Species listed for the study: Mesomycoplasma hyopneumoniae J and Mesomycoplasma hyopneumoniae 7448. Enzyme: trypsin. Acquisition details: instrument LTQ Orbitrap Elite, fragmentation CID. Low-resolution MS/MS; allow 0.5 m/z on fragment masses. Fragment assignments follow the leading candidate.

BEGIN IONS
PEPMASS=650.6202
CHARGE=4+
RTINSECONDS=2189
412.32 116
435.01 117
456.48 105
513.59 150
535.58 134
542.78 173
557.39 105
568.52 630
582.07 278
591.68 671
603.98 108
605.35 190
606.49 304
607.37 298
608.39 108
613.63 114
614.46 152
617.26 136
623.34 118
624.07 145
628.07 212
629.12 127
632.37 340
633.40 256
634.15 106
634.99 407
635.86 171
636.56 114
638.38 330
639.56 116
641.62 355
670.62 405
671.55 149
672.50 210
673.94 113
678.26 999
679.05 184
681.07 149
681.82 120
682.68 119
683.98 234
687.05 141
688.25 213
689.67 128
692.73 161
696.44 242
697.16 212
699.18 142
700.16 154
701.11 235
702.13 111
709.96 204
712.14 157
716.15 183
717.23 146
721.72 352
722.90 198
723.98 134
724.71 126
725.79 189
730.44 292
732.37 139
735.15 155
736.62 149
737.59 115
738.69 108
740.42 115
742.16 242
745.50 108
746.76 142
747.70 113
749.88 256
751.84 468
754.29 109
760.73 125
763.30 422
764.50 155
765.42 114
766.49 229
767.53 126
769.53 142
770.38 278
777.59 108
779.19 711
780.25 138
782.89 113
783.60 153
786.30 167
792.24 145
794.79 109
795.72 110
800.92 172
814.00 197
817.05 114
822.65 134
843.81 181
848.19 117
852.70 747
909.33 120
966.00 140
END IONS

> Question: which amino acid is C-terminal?
Lysine, symbol K.

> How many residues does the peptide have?
24 residues.

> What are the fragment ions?
m/z 678.26: y18+++
m/z 852.70: y15++
m/z 779.19: y14++
m/z 591.68: b16+++
m/z 568.52: b6
m/z 763.30: y21+++
m/z 670.62: y6
m/z 721.72: y13++
m/z 606.49: y16+++
m/z 783.60: b8
m/z 671.55: y6 isotope
m/z 822.65: b15++
m/z 412.32: b4
m/z 557.39: y5

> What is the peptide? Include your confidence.
1. AKIVGVTNLM(ox)DENEIKSALTPVLK (prob. 99%)

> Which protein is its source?
Putative PTS system enzyme IIB component (MHJ_0371, Q4A9W2, Mesomycoplasma hyopneumoniae), residues 70 to 93.

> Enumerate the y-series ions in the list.
y5, y6, y13, y14, y15, y16, y18 and y21.

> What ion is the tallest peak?
The m/z 678.26 peak is y18+++, meaning the last 18 residues (TNLMDENEIKSALTPVLK), charge 3+.